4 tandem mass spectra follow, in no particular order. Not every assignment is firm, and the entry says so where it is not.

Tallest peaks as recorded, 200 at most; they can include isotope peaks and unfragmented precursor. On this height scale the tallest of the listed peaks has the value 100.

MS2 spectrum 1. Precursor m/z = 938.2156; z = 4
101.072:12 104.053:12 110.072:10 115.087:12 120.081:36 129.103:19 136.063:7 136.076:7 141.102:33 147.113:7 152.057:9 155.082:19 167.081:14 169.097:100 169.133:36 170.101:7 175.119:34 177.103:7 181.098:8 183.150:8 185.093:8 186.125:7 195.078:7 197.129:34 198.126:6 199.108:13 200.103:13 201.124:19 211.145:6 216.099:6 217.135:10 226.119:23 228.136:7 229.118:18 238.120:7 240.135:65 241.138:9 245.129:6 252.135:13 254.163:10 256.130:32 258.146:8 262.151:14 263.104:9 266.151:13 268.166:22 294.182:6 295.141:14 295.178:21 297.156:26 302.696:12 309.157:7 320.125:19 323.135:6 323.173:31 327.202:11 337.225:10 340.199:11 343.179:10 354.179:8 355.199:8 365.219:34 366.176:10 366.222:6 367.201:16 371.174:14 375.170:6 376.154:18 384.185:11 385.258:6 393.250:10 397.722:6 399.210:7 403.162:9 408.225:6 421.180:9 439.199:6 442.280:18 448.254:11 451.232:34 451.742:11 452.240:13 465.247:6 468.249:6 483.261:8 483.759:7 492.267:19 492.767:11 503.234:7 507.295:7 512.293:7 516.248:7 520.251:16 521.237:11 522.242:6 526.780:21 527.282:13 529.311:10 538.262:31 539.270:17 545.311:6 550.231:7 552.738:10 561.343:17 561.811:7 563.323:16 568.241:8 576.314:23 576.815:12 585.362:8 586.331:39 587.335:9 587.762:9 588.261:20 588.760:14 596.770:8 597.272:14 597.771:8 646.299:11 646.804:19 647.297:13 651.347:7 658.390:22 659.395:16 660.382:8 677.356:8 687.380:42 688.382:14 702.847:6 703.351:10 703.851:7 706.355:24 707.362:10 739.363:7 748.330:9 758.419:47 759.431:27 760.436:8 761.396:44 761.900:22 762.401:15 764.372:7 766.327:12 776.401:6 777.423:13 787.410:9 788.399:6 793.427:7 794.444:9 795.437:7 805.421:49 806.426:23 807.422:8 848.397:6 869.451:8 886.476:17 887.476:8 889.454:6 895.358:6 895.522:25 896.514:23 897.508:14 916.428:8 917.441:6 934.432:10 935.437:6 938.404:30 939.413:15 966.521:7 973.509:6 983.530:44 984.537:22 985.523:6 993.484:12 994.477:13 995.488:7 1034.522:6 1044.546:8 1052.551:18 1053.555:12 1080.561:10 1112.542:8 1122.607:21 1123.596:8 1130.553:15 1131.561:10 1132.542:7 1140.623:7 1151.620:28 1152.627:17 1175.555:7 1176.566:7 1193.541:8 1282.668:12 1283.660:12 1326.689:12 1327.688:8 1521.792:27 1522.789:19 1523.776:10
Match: FDGFTPTPAPVPVPGPAQSPAVPAAMVS(ph)PQATGSGPIR 90%
Modified residues: phosphorylation on S28
Peak assignments: imm Q at 101.072; imm M at 104.053; imm F at 120.081; y1 at 175.119; int GPA at 226.119; int SPA-H2O at 238.120; int PAA at 240.135; int PAA iso1 at 241.138; int PGP at 252.135; int SPA at 256.130; b2 at 263.104; int PAP at 266.151; int APV at 268.166; int PVP at 294.182; int PAQ at 297.156; b3 at 320.125; int PGPA at 323.173; int GPAQ at 354.179; int SPAV at 355.199; int PAPV at 365.219; int PAPV iso1 at 366.222; int PTPA at 367.201; int PAAM at 371.174; y3 at 385.258; int PVPV at 393.250; y4 at 442.280; int PVPGP at 448.254; int PGPAQ at 451.232; y10-H2O++ at 483.261; y10-H2O++ iso1 at 483.759; y10++ at 492.267; y10++ iso1 at 492.767; int PAVPAA at 507.295; y11-H3PO4++ at 526.780; y11-H3PO4++ iso1 at 527.282; y5 at 529.311; int PGPAQS at 538.262; int PGPAQS iso1 at 539.270; b5-H2O at 550.231; int PAPVPV at 561.343; int PTPAPV at 563.323; b5 at 568.241; y12-H3PO4++ at 576.314; y12-H3PO4++ iso1 at 576.815; y6 at 586.331; y6 iso1 at 587.335; y14-H3PO4++ at 677.356; y7 at 687.380; y7 iso1 at 688.382; b7-H2O at 748.330; y8 at 758.419; y16-H3PO4++ at 761.396; y16-H3PO4++ iso1 at 761.900; y16-H3PO4++ iso2 at 762.401; y9-NH3 at 869.451; y9 at 886.476; y9 iso1 at 887.476; b9-H2O at 916.428; b9 at 934.432; b9 iso1 at 935.437; y10 at 983.530; y10 iso1 at 984.537; y11-H3PO4 at 1052.551; y11-H3PO4 iso1 at 1053.555; b11-H2O at 1112.542; b11 at 1130.553; b11 iso1 at 1131.561; y12-H3PO4 at 1151.620; y12-H3PO4 iso1 at 1152.627; y13-H3PO4 at 1282.668; b13 at 1326.689; b13 iso1 at 1327.688; y16-H3PO4 at 1521.792; y16-H3PO4 iso1 at 1522.789

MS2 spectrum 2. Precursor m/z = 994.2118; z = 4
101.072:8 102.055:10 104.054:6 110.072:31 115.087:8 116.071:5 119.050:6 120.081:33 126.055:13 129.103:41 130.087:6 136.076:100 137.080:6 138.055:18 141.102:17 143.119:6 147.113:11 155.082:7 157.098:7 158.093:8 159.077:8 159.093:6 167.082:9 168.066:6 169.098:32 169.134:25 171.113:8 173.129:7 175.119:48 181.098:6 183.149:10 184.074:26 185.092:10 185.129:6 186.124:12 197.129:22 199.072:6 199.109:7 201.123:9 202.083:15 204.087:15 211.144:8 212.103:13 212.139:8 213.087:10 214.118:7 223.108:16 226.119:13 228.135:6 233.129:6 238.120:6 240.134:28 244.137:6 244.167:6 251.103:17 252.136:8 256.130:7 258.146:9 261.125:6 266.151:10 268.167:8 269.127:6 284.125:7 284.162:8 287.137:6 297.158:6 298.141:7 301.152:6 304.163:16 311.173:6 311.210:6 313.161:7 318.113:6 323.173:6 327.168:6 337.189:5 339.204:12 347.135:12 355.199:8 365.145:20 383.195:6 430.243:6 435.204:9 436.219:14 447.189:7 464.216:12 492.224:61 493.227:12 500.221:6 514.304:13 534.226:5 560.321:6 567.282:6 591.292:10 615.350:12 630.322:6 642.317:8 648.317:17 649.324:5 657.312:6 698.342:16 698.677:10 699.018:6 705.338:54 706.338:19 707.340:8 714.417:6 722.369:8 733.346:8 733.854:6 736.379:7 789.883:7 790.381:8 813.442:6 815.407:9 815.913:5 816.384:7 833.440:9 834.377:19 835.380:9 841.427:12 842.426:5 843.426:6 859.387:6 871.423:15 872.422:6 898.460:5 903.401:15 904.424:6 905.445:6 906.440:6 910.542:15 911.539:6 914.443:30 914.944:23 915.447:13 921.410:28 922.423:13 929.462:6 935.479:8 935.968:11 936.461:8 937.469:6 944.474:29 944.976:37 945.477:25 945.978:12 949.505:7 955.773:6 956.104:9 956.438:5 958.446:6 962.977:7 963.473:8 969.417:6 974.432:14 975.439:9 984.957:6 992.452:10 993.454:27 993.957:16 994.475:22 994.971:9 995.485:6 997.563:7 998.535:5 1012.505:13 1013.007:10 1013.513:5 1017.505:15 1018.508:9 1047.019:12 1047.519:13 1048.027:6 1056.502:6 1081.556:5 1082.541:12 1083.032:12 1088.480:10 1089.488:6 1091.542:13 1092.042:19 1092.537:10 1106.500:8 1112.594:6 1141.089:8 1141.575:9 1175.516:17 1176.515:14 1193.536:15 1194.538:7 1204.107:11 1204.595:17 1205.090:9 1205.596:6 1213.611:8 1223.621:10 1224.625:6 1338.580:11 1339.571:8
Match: YSNVSFIGAQRPHGTPDPVSAVGSLYS(ph)NASEGGVGMER 35% / YSNVSFIGAQRPHGTPDPVSAVGS(ph)LYSNASEGGVGMER 35% / YSNVSFIGAQRPHGTPDPVS(ph)AVGSLYSNASEGGVGMER 25%
Peak assignments under the best match: imm Q at 101.072; imm E at 102.055; imm M at 104.054; imm H at 110.072; imm F at 120.081; int VG-CO at 129.103; imm Y at 136.076; imm Y iso1 at 137.080; int IG-CO at 143.119; int VG at 157.098; y1-NH3 at 158.093; int GT at 159.077; int PV-CO at 169.134; int IG at 171.113; int SL-CO at 173.129; y1 at 175.119; int TP-H2O at 181.098; int SN-H2O at 184.074; int PD-CO at 185.092; int NV-CO at 186.124; int PV at 197.129; int TP at 199.109; int SL at 201.123; int SN at 202.083; int PD at 213.087; int NV at 214.118; a2 at 223.108; int AVG at 228.135; int GTP-H2O at 238.120; int VSA-H2O at 240.134; b2 at 251.103; int GTP at 256.130; int VSA at 258.146; int PVS-H2O at 266.151; int PVS at 284.162; y2-NH3 at 287.137; int SNV at 301.152; y2 at 304.163; int GME at 318.113; b3-H2O at 347.135; int PVSA at 355.199; b3 at 365.145; y3 at 435.204; a4 at 436.219; b4-NH3 at 447.189; b4 at 464.216; y4 at 492.224; y4 iso1 at 493.227; b5-NH3 at 534.226; int PDPVSA at 567.282; y5 at 591.292; b18+++ at 642.317; y6 at 648.317; y6 iso1 at 649.324; y7 at 705.338; y7 iso1 at 706.338; y7 iso2 at 707.340; y8 at 834.377; y8 iso1 at 835.380; y9-H2O at 903.401; b17-H2O++ at 905.445; b17++ at 914.443; b17++ iso1 at 914.944; b17++ iso2 at 915.447; y9 at 921.410; b18++ at 962.977; b18++ iso1 at 963.473; y10-H2O at 974.432; y10-H2O iso1 at 975.439; y10 at 992.452; b19++ at 1012.505; b19++ iso1 at 1013.007; b19++ iso2 at 1013.513; b20-H2O++ at 1047.019; b20-H2O++ iso1 at 1047.519; b20-H2O++ iso2 at 1048.027; b21-H2O++ at 1082.541; y11-H2O at 1088.480; y11-H2O iso1 at 1089.488; b21++ at 1091.542; b21++ iso1 at 1092.042; b21++ iso2 at 1092.537; y11 at 1106.500; b22++ at 1141.089; y12-H3PO4 at 1175.516; y12-H3PO4 iso1 at 1176.515; b24-H2O++ at 1204.107; b11 at 1223.621; b11 iso1 at 1224.625; y13-H3PO4 at 1338.580

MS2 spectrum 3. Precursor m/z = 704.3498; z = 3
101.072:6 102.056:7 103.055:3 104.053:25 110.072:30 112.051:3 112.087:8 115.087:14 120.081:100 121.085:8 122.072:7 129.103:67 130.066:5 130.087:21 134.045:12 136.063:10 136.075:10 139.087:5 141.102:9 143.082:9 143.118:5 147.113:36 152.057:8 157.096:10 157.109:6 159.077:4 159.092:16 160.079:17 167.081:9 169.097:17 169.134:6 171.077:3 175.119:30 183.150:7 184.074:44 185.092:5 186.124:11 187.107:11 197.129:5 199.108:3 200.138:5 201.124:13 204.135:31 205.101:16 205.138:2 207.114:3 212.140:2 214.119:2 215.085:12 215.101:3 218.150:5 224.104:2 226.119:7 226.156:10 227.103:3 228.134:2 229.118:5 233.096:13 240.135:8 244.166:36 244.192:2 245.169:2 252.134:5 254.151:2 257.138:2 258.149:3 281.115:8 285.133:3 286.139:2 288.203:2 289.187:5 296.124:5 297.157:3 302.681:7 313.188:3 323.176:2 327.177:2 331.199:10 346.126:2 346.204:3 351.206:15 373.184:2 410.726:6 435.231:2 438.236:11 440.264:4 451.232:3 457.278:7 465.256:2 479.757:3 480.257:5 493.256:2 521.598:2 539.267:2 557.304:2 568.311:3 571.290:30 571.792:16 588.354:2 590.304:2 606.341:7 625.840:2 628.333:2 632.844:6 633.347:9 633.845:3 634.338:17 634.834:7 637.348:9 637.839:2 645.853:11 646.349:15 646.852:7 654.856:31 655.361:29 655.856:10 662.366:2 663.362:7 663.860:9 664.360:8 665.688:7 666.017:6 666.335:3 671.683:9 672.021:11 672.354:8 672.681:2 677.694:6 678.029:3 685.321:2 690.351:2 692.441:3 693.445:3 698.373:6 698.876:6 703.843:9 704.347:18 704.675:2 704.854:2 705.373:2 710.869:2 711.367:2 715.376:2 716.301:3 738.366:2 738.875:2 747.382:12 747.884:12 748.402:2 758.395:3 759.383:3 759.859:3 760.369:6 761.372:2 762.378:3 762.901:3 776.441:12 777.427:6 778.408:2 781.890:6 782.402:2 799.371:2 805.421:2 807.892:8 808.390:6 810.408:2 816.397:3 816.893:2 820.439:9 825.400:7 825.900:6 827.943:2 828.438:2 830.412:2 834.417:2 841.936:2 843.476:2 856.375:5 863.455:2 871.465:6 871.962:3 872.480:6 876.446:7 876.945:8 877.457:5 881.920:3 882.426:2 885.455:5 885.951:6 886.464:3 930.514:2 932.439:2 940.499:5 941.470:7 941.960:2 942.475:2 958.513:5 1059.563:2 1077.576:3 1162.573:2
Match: RSEAIASSRNS(ph)PLSMLSPK 75% / RS(ph)EAIASSRNSPLSMLSPK 15% / other 10%
Peak assignments under the best match: imm E at 102.056; imm M at 104.053; imm R-NH3 at 112.087; y1-H2O at 129.103; y1-NH3 at 130.087; y1 at 147.113; y3-H2O++ at 157.096; y2-H2O at 226.156; y2 at 244.166; y2 iso1 at 245.169; y3-H2O at 313.188; y3 at 331.199; b3 at 373.184; b9++ at 479.757; b5 at 557.304; b11-H3PO4++ at 571.290; b11-H3PO4++ iso1 at 571.792; y11-H3PO4++ at 606.341; b6 at 628.333; y6 at 662.366; prec-H3PO4+++ at 671.683; prec-H3PO4+++ iso1 at 672.021; prec-H3PO4+++ iso2 at 672.354; prec+++ at 704.347; prec+++ iso1 at 704.675; b7 at 715.376; b14-H2O++ at 759.859; y15-H2O++ at 825.400; y15-H2O++ iso1 at 825.900; y15++ at 834.417; b16-H3PO4++ at 841.936; y8 at 872.480; b16-H2O++ at 881.920; b16-H2O++ iso1 at 882.426; b17-H3PO4++ at 885.455; b17-H3PO4++ iso1 at 885.951; a9 at 930.514; b9-H2O at 940.499; b9-NH3 at 941.470; b9-NH3 iso1 at 942.475; b9 at 958.513

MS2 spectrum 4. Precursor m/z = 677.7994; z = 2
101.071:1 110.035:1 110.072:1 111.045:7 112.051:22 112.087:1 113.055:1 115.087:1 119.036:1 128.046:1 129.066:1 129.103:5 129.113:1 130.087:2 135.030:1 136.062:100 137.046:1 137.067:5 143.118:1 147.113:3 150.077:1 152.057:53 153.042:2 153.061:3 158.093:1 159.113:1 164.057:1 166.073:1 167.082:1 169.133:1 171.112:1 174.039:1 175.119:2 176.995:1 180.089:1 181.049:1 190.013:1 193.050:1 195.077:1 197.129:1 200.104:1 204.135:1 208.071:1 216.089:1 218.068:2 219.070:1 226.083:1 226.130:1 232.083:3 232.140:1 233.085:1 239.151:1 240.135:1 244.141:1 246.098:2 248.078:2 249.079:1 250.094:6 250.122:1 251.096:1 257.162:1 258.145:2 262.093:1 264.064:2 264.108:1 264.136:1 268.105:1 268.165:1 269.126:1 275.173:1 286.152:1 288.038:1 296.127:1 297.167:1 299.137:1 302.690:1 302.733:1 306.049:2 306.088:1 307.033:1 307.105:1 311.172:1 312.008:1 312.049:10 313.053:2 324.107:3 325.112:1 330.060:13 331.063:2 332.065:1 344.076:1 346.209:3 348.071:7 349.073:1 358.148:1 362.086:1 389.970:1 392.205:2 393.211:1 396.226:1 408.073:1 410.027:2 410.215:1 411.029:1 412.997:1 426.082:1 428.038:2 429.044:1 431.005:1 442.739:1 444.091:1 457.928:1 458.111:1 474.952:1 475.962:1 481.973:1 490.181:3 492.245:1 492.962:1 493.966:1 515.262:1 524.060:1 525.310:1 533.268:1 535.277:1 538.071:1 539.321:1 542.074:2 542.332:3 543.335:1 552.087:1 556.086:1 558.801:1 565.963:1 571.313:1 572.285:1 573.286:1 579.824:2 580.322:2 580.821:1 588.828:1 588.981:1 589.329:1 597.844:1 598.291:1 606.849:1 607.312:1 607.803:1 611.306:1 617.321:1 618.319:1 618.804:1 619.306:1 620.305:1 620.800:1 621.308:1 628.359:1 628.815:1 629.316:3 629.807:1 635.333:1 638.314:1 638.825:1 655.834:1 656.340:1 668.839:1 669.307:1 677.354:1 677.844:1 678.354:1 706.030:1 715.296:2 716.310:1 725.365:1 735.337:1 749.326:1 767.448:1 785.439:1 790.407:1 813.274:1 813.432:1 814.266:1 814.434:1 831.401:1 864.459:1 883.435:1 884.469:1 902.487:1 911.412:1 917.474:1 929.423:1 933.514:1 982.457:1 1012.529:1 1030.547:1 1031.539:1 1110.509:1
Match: RS(ph)PS(ph)PQPVAQK 90%
Modified residues: phosphorylation on S2 and phosphorylation on S4
Peak assignments: imm Q at 101.071; imm R-NH3 at 112.087; y1-H2O at 129.103; a1 at 129.113; y1-NH3 at 130.087; y1 at 147.113; b2-H3PO4 at 226.130; y2-H2O at 257.162; y2-NH3 at 258.145; y2 at 275.173; b2 at 324.107; b2 iso1 at 325.112; y3 at 346.209; b6-H3PO4++ at 358.148; b4-H3PO4 at 490.181; y5 at 542.332; y5 iso1 at 543.335; prec-H3PO4++ at 628.815; b6-H3PO4 at 715.296; y7 at 767.448; b6 at 813.274; b8-H3PO4 at 911.412; y9-H3PO4 at 933.514; b9-H3PO4 at 982.457; b10-H3PO4 at 1110.509

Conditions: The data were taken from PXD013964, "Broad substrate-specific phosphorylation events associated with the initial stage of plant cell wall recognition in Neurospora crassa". Source species: Neurospora crassa. Digestion protease: trypsin. Tandem mass spectra were obtained on Q Exactive.